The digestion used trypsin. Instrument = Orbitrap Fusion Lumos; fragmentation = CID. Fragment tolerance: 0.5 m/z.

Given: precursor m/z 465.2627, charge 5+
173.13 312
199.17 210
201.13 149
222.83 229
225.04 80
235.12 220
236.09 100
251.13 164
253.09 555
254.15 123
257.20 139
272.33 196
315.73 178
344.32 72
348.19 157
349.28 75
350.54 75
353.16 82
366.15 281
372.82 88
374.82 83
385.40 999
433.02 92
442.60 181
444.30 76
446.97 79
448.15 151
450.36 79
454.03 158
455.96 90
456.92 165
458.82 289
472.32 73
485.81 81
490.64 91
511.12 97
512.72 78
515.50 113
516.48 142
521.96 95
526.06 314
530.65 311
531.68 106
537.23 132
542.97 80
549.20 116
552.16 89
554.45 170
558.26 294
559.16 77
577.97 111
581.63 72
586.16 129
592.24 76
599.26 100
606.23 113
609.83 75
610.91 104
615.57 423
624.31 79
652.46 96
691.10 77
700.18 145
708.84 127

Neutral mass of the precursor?
Neutral mass = 5 × (m/z − 1.00728) = 2321.277 Da.

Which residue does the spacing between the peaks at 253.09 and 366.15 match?
Subtraction gives 113.06, which matches the residue mass of leucine or isoleucine (L/I) (113.08).

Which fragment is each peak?
y(3) +IRR 444.30; y(6)++ +PEV 385.40; y(9)++ +SNH 554.45; y(10)++ +I 610.91; y(13)+++ +PQE 526.06; y(15)+++ +LR 615.57; b(2) +DH 253.09; b(3) +I 366.15; b(5) +IL 592.24; b(6)++ +R 374.82; b(12)++ 708.84; b(2)-H2O 235.12; b(3)-H2O 348.19; b(9)-H2O++ 542.97; a(2) 225.04

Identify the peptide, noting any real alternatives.
DHIILRPQEISNHPEVIRR [99%]

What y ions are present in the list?
y3, y6, y9, y10, y13 and y15.

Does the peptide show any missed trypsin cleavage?
1, on the C-terminal side of R18.

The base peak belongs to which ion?
m/z 385.40, ion y(6)++, the last 6 residues (PEVIRR), charge 2+.

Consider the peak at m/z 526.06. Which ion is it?
m/z 526.06 represents y(13)+++, namely the last 13 residues (PQEISNHPEVIRR), charge 3+.